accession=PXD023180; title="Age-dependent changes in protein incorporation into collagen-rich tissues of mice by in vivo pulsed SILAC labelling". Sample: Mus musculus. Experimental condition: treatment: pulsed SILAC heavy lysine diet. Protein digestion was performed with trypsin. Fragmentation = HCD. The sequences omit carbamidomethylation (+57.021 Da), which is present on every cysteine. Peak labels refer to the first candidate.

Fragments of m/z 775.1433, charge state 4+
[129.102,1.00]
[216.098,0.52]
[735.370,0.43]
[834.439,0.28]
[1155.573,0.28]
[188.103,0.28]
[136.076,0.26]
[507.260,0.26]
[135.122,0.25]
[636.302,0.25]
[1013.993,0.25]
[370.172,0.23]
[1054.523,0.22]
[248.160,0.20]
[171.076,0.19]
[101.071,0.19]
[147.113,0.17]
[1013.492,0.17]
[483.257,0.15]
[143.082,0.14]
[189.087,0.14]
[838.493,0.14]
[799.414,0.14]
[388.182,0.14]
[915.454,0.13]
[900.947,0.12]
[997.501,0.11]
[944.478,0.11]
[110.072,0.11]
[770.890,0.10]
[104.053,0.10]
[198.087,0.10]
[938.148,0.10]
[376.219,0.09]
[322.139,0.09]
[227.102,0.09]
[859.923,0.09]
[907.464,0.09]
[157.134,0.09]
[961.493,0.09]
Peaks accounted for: 147.113: y1 +K, 248.160: y2 +T, 376.219: y3 +Q, 507.260: y4 +M, 636.302: y5 +E, 735.370: y6 +V, 834.439: y7 +V, 997.501: y8 +Y, 1054.523: y9 +G, 1155.573: y10 +T, 799.414: y15(2+), 1013.492: y19(2+), 961.493: y26(3+), 216.098: b2 +NT, 388.182: b4 +AT, 944.478: b8, 915.454: b17(2+), 129.102: y1-18, 198.087: b2-18, 370.172: b4-18, 483.257: b5-18, 188.103: a2, 227.102: internal PE, 322.139: internal TGY, 101.071: imm(Q), 104.053: imm(M), 136.076: imm(Y), 1013.993: y19(2+)+i
Ranked matches:
1. NTATIKWEKPESDGGSKITGYVVEMQTK (0.99)
Formula: C135H217N35O46S
Theoretical neutral mass: 3096.5438 Da
Mass error: +0.1 ppm
Matched intensity: 80%
Cleavages seen: 16 of 27
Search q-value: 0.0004
Source protein: Titin (Ttn, A2ASS6)
Neutral mass: 3096.544 Da